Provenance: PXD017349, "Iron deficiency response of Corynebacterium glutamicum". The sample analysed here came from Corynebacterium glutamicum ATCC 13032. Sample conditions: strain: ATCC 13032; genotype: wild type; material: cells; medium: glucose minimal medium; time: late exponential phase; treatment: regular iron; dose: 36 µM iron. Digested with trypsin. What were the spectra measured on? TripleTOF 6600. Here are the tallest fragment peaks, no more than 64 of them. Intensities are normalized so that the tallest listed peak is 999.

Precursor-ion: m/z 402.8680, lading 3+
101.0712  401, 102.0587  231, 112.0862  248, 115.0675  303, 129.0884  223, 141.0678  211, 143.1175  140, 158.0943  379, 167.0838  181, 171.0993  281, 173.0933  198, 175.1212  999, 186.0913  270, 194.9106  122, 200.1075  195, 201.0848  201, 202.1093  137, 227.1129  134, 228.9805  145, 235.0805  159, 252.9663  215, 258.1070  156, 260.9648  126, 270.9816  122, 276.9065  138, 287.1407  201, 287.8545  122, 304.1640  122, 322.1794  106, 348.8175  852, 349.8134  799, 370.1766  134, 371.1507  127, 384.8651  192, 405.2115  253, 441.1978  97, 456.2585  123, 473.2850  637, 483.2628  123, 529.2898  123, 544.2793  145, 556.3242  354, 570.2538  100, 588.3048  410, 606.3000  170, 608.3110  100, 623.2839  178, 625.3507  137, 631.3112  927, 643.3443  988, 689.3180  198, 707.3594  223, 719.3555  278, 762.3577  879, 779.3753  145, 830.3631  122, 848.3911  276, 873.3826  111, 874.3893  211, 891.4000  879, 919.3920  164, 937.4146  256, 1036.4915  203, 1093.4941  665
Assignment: LGGAEMSRTER (99%)
Modifications: none
Elemental formula: C47H83N17O18S
Bonds covered: 6 of 10
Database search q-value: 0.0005
Organism: Corynebacterium glutamicum
Order not shown by the fragments: G3-E5, M6-R8
Ions assigned:
  112.09 immonium R-NH3
  143.12 a2
  158.09 y1-NH3
  175.12 y1
  287.14 y2-NH3
  304.16 y2
  405.21 y3
  544.28 y4-NH3
  631.31 y5-NH3
  762.36 y6-NH3
  779.38 y6
  891.40 y7-NH3
  1036.49 y9
  1093.49 y10